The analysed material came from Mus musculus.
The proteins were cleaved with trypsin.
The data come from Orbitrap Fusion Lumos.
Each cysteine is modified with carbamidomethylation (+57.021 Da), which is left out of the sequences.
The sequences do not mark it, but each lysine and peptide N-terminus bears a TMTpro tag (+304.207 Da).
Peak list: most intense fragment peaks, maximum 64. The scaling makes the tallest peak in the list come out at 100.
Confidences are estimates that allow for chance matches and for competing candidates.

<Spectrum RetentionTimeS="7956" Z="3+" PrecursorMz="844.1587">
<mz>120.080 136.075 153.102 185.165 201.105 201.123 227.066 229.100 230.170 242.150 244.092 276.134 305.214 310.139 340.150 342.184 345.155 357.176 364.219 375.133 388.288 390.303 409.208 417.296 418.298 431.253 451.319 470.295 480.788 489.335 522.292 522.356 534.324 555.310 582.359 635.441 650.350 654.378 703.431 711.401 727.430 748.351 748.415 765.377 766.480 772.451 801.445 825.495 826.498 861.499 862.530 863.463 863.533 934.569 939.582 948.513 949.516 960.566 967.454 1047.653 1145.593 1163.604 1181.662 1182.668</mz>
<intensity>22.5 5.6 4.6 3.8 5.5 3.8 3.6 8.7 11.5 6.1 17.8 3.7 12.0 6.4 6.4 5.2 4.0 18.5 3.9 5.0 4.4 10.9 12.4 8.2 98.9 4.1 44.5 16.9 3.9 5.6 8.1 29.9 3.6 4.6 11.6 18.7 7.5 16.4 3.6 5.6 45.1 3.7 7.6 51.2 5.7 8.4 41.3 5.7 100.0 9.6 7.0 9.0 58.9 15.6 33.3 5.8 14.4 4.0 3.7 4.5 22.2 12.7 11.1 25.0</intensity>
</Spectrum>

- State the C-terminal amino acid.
  K (lysine).

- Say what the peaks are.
  826.498 = b5+, 418.298 = b1+, 863.533 = y5+, 727.430 = b4+, 451.319 = y1+, 939.582 = b6+, 522.356 = y2+, 1182.668 = b8+, 635.441 = y3+, 357.176 = LQD internal, 244.092 = QD internal, 934.569 = y6+, 409.208 = PPDV internal, 305.214 = tag ion, 390.303 = a1+, 229.100 = PM internal, 522.292 = PPDVL internal, 650.350 = PPDVLQ internal, 310.139 = PPD internal, 242.150 = LQ internal, 766.480 = y4+, 201.105 = PM-CO internal, 342.184 = PML internal, 375.133 = QDM internal, 1047.653 = y7+

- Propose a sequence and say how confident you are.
  IPPDVLQDMAVIAPMLAK
How sure: near certain
Apparently also in the isolation window: YSVFFQSLAIVEQEMK/3 at m/z 843.13, with 555.310 = b2+, 582.359 = y2+, 654.378 = b3+, 711.401 = y3+, 801.445 = b4+, 948.513 = b5+, 1163.604 = b7+